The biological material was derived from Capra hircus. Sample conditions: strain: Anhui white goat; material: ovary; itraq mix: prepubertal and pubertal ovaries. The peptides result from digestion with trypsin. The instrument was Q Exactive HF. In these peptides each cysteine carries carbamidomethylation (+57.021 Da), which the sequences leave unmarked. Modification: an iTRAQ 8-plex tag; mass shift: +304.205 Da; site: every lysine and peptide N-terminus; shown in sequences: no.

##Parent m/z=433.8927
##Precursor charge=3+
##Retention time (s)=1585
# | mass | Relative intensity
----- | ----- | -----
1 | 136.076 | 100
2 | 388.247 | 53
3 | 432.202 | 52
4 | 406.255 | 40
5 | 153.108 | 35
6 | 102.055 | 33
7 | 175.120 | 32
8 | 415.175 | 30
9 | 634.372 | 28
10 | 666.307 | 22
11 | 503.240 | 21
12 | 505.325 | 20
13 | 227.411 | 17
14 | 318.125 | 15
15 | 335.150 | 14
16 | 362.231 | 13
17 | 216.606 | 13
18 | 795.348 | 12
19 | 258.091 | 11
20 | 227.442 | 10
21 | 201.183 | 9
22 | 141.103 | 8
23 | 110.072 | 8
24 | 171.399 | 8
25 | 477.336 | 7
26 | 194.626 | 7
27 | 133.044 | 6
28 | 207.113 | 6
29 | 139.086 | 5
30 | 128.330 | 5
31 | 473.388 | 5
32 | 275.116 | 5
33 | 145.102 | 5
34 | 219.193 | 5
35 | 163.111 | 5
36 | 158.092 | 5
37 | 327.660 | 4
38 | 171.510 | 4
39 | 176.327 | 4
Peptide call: TVEYAPCR
Estimated confidence: 99%
Alternatives: none found
Formula: C49[13C]7H90N15[15N]O17S; Theoretical neutral mass: 1298.6596 Da; Mass error: -2.5 ppm; Matched intensity: 68%; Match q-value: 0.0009; Neutral mass: 1298.656 Da
Peak identities: imm(Y) 136.076 | y3 432.202 | b1 406.255 | imm(E) 102.055 | y1 175.120 | y3-NH3 415.175 | b3 634.372 | y5 666.307 | y4 503.240 | b2 505.325 | y2-NH3 318.125 | y2 335.150 | y3^2 216.606 | y6 795.348 | internal PC 258.091 | a2 477.336 | imm(C(cam)) 133.044 | y1-NH3 158.092